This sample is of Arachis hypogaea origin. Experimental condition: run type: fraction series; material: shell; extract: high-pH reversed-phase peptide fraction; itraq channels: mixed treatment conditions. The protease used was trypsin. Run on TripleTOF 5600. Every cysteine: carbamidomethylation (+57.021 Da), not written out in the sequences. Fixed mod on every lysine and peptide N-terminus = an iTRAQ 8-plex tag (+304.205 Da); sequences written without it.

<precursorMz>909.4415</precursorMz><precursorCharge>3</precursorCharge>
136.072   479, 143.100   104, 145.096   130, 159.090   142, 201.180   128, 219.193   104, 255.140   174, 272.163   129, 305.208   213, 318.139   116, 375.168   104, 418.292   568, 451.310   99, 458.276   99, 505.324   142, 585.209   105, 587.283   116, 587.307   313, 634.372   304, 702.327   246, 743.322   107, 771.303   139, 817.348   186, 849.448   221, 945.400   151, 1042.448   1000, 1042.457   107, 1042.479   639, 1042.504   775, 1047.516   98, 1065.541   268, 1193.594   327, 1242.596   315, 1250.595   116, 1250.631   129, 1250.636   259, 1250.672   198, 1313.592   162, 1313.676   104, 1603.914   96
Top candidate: ISETNTDQGYATVPQDDEWPR
Match probability: 99%
Alternatives: none found
Modifications: only the fixed ones
Elemental formula: C110[13C]7H176N31[15N]O43
Monoisotopic mass: 2725.2774 Da
Error: +9.3 ppm
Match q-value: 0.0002
Protein: GBF-interacting protein 1 N-terminal domain-containing protein (Ahy_A04g020944, A0A445DJ26)
Residues: 241-261
Taxon: Arachis hypogaea
Neutral mass: 2725.303 Da
Identified fragments:
m/z 587.28: y4
m/z 702.33: y5
m/z 817.35: y6
m/z 945.40: y7
m/z 1042.46: y8
m/z 1242.60: y10
m/z 1313.59: y11
m/z 418.29: b1
m/z 505.32: b2
m/z 634.37: b3
m/z 849.45: b5
m/z 1065.54: b7
m/z 1193.59: b8
m/z 1250.63: b9
m/z 1047.52: b7-H2O
m/z 272.16: internal-ATV
m/z 159.09: Imm-W